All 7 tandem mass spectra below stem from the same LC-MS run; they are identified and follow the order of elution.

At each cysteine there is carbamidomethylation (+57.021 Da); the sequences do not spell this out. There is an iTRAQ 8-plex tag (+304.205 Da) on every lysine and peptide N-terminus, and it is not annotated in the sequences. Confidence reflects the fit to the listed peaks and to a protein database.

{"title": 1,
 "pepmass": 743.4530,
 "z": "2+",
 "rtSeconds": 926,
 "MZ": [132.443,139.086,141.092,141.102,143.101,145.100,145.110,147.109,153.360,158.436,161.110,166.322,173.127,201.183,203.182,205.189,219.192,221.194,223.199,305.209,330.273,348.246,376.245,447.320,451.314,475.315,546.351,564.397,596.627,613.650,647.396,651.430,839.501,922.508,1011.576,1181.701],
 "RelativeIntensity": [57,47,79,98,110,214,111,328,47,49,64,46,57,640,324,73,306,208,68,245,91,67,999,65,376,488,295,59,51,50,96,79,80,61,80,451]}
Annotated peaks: 451.31 -> y1+ +K, 564.40 -> y2+ +L, 651.43 -> y3+ +S, 839.50 -> y5+ +ST, 1011.58 -> y7+ +AT, 376.25 -> b1+ +A, 475.32 -> b2+ +V, 546.35 -> b3+ +A, 647.40 -> b4+ +T, 922.51 -> b7+ +STS, 447.32 -> a2+, 305.21 -> whole tag
ID: AVATSTSLK (99%)
Mods: only the fixed ones; Source protein: Uncharacterized protein (PCOR1329_LOCUS79703, A0ABN9XTJ8); Neutral mass: 1484.891 Da; Residues the ladder does not order: S5-T6

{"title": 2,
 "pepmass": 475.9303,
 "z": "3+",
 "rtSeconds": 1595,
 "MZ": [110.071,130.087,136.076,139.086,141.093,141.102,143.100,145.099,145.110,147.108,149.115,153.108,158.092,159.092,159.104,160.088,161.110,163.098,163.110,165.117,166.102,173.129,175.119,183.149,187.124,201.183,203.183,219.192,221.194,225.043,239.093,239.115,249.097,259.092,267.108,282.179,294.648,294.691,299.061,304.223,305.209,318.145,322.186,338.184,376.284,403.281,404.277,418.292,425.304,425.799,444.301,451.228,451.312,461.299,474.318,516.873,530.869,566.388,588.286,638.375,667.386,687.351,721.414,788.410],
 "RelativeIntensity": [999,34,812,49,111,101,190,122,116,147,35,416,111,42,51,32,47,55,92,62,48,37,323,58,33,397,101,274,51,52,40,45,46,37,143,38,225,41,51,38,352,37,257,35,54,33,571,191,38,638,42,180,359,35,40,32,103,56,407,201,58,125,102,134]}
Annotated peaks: 175.12 -> y1+ +R, 322.19 -> y2+ +F, 451.23 -> y3+ +E, 588.29 -> y4+ +H, 294.65 -> y4++, 687.35 -> y5+ +V, 788.41 -> y6+ +T, 404.28 -> b1+ +V, 638.38 -> b3+ +AY, 158.09 -> y1-NH3+, 721.41 -> b4-H2O+, 376.28 -> a1+, 239.12 -> internal-HE-CO, 249.10 -> internal-HE-H2O, 267.11 -> internal-HE, 110.07 -> Imm-H, 136.08 -> Imm-Y, 305.21 -> whole tag
ID: VAYTVHEFR (99%)
Mods: only the fixed ones; Source protein: Uncharacterized protein (PCOR1329_LOCUS21797, A0ABN9RLC5); Neutral mass: 1424.769 Da; Residues the ladder does not order: A2-Y3

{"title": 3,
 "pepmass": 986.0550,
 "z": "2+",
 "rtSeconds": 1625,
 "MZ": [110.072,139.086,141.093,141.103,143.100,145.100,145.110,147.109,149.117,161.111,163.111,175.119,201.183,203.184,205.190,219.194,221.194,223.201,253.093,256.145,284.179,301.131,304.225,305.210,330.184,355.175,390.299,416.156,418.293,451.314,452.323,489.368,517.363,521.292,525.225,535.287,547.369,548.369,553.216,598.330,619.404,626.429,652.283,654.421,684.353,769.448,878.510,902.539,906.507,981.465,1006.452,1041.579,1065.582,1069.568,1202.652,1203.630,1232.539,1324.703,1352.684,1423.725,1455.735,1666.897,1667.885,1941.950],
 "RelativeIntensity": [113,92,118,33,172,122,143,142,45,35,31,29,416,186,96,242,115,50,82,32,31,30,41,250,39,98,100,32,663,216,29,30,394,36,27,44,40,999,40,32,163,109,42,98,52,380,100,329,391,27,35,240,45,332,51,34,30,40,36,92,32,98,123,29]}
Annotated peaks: 451.31 -> y1+ +K, 548.37 -> y2+ +P, 619.40 -> y3+ +A, 902.54 -> y5+ +PW, 1065.58 -> y6+ +Y, 1202.65 -> y7+ +H, 418.29 -> b1+ +I, 517.36 -> b2+ +V, 654.42 -> b3+ +H, 769.45 -> b4+ +D, 906.51 -> b5+ +H, 1069.57 -> b6+ +Y, 535.29 -> b6++, 1352.68 -> b8+ +PW, 1423.73 -> b9+ +A, 390.30 -> a1+, 489.37 -> a2+, 626.43 -> a3+, 878.51 -> a5+, 1041.58 -> a6+, 1324.70 -> a8+, 253.09 -> internal-HD, 355.18 -> internal-PWA, 416.16 -> internal-DHY, 553.22 -> internal-HDHY, 110.07 -> Imm-H, 305.21 -> whole tag
ID: IVHDHYPWAPK (99%)
Mods: only the fixed ones; Source protein: Uncharacterized protein (PCOR1329_LOCUS80409, A0ABN9XW87); Neutral mass: 1970.095 Da; Residues the ladder does not order: P7-W8

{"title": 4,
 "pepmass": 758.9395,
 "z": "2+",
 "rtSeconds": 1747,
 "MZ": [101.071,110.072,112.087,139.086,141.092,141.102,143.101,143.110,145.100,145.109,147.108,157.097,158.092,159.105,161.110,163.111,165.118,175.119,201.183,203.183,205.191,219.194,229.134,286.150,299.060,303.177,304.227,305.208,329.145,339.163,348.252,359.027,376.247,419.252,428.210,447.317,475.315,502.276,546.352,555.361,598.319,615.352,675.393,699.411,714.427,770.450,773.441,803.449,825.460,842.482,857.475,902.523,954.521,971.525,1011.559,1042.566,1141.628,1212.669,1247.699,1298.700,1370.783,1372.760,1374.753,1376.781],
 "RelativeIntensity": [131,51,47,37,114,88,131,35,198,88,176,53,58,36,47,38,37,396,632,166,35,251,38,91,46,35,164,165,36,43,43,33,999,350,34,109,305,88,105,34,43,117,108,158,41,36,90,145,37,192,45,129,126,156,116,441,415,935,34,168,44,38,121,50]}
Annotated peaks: 175.12 -> y1+ +R, 303.18 -> y2+ +Q, 502.28 -> y4+ +AQ, 615.35 -> y5+ +L, 714.43 -> y6+ +V, 842.48 -> y7+ +Q, 971.53 -> y8+ +E, 1042.57 -> y9+ +A, 1141.63 -> y10+ +V, 376.25 -> b1+ +A, 475.32 -> b2+ +V, 546.35 -> b3+ +A, 675.39 -> b4+ +E, 803.45 -> b5+ +Q, 902.52 -> b6+ +V, 158.09 -> y1-NH3+, 286.15 -> y2-NH3+, 598.32 -> y5-NH3+, 825.46 -> y7-NH3+, 348.25 -> a1+, 447.32 -> a2+, 329.15 -> internal-AEQ, 428.21 -> internal-VAEQ, 101.07 -> Imm-Q, 112.09 -> Imm-R-NH3
ID: AVAEQVLAQQR (99%)
Mods: only the fixed ones; Source protein: Uncharacterized protein (PCOR1329_LOCUS25247, A0ABN9S288); Neutral mass: 1515.864 Da; Residues the ladder does not order: A8-Q9

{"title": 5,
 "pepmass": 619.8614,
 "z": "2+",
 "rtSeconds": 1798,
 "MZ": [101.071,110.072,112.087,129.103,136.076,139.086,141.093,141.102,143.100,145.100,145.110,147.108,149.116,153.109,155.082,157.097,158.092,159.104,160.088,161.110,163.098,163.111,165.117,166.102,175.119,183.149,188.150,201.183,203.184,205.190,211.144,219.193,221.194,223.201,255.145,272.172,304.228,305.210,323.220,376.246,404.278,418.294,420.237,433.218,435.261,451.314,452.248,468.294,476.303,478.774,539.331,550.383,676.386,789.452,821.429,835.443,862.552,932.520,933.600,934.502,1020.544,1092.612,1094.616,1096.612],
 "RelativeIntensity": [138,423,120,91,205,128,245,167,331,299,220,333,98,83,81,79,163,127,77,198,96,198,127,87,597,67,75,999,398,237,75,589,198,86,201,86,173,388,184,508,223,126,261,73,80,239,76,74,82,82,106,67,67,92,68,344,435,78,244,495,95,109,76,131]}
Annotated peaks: 175.12 -> y1+ +R, 835.44 -> y8+, 404.28 -> b1+ +V, 676.39 -> b4+ +GSQ, 158.09 -> y1-NH3+, 433.22 -> y4-NH3+, 101.07 -> Imm-Q, 112.09 -> Imm-R-NH3
ID: VGSQIFGAR (90%)
Mods: only the fixed ones; Source protein: Pyridoxal phosphate homeostasis protein (PCOR1329_LOCUS11559, A0ABN9QFW7); Neutral mass: 1237.708 Da; Residues the ladder does not order: G2-Q4, I5-A8

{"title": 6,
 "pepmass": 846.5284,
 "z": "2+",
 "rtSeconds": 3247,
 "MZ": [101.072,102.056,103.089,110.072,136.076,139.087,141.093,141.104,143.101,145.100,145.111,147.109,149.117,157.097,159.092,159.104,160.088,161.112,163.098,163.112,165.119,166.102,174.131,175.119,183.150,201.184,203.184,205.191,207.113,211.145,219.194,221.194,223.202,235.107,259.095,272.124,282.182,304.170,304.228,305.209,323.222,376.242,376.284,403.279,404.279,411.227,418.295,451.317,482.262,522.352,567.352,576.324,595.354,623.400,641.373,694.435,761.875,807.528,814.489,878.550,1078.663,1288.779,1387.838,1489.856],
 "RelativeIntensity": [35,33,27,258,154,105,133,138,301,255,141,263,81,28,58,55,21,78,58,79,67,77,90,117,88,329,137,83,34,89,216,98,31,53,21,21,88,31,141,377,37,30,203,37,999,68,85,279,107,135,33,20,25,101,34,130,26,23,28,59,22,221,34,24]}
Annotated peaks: 451.32 -> y1+ +K, 522.35 -> y2+ +A, 623.40 -> y3+ +T, 694.44 -> y4+ +A, 807.53 -> y5+ +L, 878.55 -> y6+ +A, 1288.78 -> y10+, 404.28 -> b1+ +V, 814.49 -> b5+, 376.28 -> a1+, 272.12 -> internal-AEA, 282.18 -> internal-PLA, 482.26 -> internal-PLAEA, 102.06 -> Imm-E, 305.21 -> whole tag
ID: VPLAEALATAK (99%)
Mods: only the fixed ones; Source protein: Uncharacterized protein (PCOR1329_LOCUS57046, A0ABN9VDH7); Neutral mass: 1691.042 Da; Residues the ladder does not order: P2-E5

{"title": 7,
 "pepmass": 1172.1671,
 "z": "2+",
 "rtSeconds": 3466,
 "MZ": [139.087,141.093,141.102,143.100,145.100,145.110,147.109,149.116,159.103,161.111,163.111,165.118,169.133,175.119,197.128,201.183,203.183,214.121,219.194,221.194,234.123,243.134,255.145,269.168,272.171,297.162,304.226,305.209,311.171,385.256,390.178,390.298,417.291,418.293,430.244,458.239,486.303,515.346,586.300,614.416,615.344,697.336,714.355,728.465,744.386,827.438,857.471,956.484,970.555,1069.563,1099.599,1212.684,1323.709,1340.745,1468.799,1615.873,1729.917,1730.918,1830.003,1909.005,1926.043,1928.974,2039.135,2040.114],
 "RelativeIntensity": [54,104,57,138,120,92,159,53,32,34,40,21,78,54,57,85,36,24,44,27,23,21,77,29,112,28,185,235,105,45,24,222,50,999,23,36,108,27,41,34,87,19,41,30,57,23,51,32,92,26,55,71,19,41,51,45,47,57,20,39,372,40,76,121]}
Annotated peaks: 175.12 -> y1+ +R, 272.17 -> y2+ +P, 385.26 -> y3+ +L, 486.30 -> y4+ +T, 615.34 -> y5+ +E, 744.39 -> y6+ +E, 857.47 -> y7+ +I, 970.56 -> y8+ +L, 1099.60 -> y9+ +E, 1212.68 -> y10+ +L, 1340.75 -> y11+ +Q, 1468.80 -> y12+ +Q, 1615.87 -> y13+ +F, 1729.92 -> y14+ +N, 1926.04 -> y16+ +PV, 418.29 -> b1+ +L, 515.35 -> b2+ +P, 614.42 -> b3+ +V, 728.47 -> b4+ +N, 255.15 -> y2-NH3+, 1323.71 -> y11-NH3+, 1909.01 -> y16-NH3+, 390.30 -> a1+, 169.13 -> internal-PV-CO, 197.13 -> internal-PV, 243.13 -> internal-LE, 311.17 -> internal-PVN, 390.18 -> internal-NFQ, 458.24 -> internal-PVNF, 586.30 -> internal-PVNFQ, 714.36 -> internal-PVNFQQ, 1730.92 -> y14+ 13C
ID: LPVNFQQLELIEETLPR (99%)
Mods: only the fixed ones; Source protein: Uncharacterized protein (PCOR1329_LOCUS33550, A0ABN9SXL7); Neutral mass: 2342.320 Da; Residues the ladder does not order: none

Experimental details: The sample was sourced from Prorocentrum donghaiense. Trizol protein extraction, reduction/alkylation, trypsin digestion, C18 desalting, iTRAQ 8-plex labelling, high-pH reversed-phase fractionation, nano-LC-MS/MS on a Q Exactive. The proteins underwent trypsin digestion. Recorded with HCD fragmentation (instrument: Q Exactive).